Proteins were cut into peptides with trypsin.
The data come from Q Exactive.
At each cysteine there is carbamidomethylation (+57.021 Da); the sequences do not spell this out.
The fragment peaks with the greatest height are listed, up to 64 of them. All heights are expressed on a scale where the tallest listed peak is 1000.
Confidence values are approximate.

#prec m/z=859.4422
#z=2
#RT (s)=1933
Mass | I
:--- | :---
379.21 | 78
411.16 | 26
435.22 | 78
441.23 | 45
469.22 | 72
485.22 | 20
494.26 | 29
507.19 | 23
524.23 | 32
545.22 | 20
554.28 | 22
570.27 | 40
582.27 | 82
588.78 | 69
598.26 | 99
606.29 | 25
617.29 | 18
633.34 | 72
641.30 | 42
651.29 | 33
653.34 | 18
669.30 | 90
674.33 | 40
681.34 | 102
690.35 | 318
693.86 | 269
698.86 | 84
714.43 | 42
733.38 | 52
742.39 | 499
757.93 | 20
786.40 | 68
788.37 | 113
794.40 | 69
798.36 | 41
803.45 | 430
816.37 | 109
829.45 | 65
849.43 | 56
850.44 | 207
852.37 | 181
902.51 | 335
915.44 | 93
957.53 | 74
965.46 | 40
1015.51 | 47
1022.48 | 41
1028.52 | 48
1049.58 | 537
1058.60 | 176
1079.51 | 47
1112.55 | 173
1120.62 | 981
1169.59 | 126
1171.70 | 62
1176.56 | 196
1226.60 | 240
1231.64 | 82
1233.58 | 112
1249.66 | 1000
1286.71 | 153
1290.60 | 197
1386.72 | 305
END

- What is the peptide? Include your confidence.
  FSPHEAFVIGGTNSVR
Match confidence: 99%

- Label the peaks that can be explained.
  469.22: b4 | 485.22: int(HEAF) | 570.27: a5 | 582.27: int(PHEAF) | 598.26: b5 | 633.34: y6 | 641.30: a6 | 651.29: b6-H2O | 669.30: b6 | 681.34: int(PHEAFV) | 690.35: y7 | 693.86: y13 2+ | 733.38: y14-H2O 2+ | 742.39: y14 2+ | 786.40: y8-NH3 | 788.37: a7 | 798.36: b7-H2O | 803.45: y8 | 816.37: b7 | 850.44: precursor-H2O 2+ | 902.51: y9 | 915.44: b8 | 1028.52: b9 | 1049.58: y10 | 1120.62: y11 | 1231.64: y12-H2O | 1249.66: y12 | 1386.72: y13
Likely interfering peptide: GGQGGAGGPGGLGGPM[+15.9949]DFGR [z=2] - 379.21: y3 | 852.37: y8 | 1022.48: y10 | 1176.56: y12 | 1233.58: y13 | 1290.60: y14